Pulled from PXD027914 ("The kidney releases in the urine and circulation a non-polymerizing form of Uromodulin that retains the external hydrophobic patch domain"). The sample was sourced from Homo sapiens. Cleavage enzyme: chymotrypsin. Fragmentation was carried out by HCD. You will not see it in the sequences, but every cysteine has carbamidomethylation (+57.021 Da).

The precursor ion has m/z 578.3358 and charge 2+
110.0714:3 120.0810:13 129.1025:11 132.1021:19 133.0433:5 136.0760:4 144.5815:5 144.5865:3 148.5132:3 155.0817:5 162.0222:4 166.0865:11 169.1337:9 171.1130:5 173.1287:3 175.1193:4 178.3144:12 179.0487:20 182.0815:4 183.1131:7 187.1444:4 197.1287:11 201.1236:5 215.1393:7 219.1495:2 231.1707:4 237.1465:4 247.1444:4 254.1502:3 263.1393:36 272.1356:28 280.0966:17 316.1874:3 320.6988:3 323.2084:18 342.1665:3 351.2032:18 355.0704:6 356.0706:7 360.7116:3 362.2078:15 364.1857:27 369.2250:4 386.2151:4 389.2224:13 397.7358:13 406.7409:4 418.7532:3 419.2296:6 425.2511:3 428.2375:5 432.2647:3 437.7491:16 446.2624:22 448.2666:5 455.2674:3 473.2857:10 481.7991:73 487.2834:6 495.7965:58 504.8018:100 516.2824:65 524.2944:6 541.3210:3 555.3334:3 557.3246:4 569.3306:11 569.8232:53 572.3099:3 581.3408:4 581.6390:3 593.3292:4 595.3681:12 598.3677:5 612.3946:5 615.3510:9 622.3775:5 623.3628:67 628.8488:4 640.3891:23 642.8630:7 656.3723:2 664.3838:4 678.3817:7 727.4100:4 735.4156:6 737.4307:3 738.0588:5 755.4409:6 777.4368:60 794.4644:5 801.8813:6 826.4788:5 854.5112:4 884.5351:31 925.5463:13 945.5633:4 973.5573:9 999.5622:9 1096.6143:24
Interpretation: RDRLVPGPVF (secure)
PTMs: none
Intensity explained: 51%
Bond coverage: 9 of 9
Organism: Homo sapiens
Measured neutral mass: 1154.657 Da
Peak assignments: 623.3628 b5-NH3 | 516.2824 y5 | 777.4368 b7-NH3 | 495.7965 b9++ | 569.8232 parent-NH3++ | 884.5351 y8 | 272.1356 b2 | 640.3891 b5 | 446.2624 b8++ | 351.2032 int. VPGP | 437.7491 b8-NH3++ | 362.2078 y3 | 397.7358 b7++ | 389.2224 b7-NH3++ | 120.0810 F immonium | 197.1287 int. VP | 569.3306 parent-H2O++ | 166.0865 y1 | 169.1337 int. VP-CO | 973.5573 b9-NH3 | 615.3510 y6 | 999.5622 y9 | 487.2834 b9-NH3++ | 419.2296 y4 | 524.2944 b4-NH3 | 155.0817 int. PG | 428.2375 b3 | 622.3775 b5-H2O | 612.3946 a5 | 794.4644 b7 | 369.2250 b6++ | 247.1444 y2-H2O | 320.6988 b5++ | 360.7116 b6-NH3++ | 541.3210 b4 | 254.1502 int. VPG